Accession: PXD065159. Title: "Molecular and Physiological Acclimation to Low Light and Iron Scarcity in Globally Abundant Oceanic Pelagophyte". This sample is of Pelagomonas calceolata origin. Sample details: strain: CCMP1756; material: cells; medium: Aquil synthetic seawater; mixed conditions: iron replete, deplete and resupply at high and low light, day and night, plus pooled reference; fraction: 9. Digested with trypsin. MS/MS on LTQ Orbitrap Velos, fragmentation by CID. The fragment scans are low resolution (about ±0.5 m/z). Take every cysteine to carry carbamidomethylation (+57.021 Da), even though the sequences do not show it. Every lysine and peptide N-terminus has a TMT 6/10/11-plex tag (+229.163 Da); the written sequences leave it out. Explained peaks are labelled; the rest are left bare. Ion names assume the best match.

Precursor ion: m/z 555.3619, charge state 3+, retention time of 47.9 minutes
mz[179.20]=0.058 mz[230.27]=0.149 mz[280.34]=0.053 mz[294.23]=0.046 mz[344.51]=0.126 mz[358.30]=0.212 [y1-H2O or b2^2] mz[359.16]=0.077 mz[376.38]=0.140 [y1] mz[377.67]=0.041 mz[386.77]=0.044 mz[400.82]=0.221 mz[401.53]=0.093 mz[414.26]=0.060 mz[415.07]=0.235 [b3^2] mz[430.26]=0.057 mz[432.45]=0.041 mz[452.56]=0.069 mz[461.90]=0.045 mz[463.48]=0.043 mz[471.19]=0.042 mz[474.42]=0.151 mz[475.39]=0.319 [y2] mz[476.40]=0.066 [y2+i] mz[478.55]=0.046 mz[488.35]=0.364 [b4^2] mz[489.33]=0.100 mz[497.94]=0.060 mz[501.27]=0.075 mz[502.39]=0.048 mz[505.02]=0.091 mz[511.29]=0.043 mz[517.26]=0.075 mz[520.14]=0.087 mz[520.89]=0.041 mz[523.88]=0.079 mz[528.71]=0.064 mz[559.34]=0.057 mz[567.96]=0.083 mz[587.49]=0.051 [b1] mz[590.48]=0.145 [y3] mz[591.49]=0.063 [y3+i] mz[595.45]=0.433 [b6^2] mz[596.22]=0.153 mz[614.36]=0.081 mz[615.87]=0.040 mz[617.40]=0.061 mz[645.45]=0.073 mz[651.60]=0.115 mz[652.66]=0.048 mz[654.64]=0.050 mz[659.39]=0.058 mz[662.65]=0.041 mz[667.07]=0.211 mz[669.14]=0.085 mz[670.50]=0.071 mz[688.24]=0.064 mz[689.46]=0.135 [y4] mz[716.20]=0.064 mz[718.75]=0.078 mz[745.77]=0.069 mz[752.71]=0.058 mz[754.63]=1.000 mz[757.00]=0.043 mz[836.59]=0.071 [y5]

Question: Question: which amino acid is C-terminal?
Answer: Lysine (K)

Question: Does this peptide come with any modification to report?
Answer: No modification to report.

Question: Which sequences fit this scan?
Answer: KQIFVDVK
ID confidence: 99%

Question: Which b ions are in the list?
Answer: b1, b3, b4 and b6.

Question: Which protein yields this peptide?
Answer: RRM domain-containing protein (PCAL00307_LOCUS4241, A0A7S4E431), residues 98 to 105 (not unique: other genes encoding it, 1).

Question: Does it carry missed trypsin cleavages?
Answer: Yes; the enzyme missed 1, after K1.

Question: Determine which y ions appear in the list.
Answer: y1, y2, y3, y4 and y5.